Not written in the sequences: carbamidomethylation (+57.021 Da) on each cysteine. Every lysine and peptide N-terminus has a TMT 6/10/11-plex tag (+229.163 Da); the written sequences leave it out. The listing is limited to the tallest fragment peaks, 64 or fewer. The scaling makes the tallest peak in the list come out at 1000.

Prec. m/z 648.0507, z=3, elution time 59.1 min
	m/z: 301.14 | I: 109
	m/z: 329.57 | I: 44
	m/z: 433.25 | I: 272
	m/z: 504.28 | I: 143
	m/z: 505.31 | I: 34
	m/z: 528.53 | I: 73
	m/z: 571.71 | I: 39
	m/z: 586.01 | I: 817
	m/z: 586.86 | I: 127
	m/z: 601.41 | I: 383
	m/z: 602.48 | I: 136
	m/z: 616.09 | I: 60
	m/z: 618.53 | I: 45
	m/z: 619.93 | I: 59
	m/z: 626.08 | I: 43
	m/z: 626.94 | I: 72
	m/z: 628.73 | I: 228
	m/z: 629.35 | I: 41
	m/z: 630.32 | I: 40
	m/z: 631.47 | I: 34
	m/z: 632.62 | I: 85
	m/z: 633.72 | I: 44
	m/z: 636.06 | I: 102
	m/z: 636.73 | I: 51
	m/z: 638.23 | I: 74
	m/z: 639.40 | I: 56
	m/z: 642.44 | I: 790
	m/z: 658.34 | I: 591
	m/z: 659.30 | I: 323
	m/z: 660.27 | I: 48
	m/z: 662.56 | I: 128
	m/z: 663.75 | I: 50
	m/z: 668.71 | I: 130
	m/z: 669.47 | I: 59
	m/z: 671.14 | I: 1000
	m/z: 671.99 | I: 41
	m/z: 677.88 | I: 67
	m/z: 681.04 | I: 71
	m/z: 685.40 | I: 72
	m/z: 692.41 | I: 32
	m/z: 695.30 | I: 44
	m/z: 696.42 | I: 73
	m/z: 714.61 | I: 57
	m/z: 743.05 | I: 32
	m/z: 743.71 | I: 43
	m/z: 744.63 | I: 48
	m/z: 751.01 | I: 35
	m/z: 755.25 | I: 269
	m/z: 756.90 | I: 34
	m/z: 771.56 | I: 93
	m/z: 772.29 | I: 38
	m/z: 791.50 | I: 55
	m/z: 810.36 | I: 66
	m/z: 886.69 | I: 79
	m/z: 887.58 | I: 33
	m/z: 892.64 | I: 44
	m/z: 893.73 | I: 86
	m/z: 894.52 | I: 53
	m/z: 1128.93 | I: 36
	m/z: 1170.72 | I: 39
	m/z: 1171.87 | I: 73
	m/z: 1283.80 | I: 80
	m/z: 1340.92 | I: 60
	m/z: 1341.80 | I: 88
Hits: not identified
Measured neutral mass: 1941.130 Da

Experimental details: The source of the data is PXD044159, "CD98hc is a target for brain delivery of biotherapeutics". The sample was prepared from Homo sapiens. Digested with trypsin. Instrument: Orbitrap Fusion (fragmentation by CID). The fragment scans are low resolution (about ±0.5 m/z).